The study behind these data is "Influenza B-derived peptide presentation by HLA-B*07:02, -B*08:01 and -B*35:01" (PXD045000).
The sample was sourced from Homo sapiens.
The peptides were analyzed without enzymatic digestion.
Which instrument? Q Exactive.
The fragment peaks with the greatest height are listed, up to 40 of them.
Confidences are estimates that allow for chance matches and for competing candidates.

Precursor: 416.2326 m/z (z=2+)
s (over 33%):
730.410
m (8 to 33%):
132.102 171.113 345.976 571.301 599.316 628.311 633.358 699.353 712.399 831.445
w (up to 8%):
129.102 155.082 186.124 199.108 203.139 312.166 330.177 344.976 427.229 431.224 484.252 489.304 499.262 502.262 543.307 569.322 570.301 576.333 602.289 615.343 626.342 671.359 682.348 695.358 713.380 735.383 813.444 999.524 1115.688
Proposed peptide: TPGSGKTAL
Est. probability: 0.99
Mods: none | Monoisotopic mass: 830.4498 Da | Error: +1.0 ppm | Share of listed intensity explained: 60% | Bond coverage: 6 of 8 | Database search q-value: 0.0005 | From protein: ATPase SWSAP1 (SWSAP1, Q6NVH7) | Residues: 13-21 | Organism: Homo sapiens | Precursor neutral mass: 830.451 Da
Identified fragments: 132.102 [y1] | 155.082 [internal-PG] | 171.113 [a2] | 186.124 [internal-GK] | 199.108 [b2] | 203.139 [y2] | 330.177 [internal-GSGK] | 427.229 [internal-PGSGK] | 489.304 [y5] | 576.333 [y6] | 615.343 [y7-H2O] | 633.358 [y7] | 682.348 [b8-H2O] | 712.399 [y8-H2O] | 713.380 [y8-NH3] | 730.410 [y8]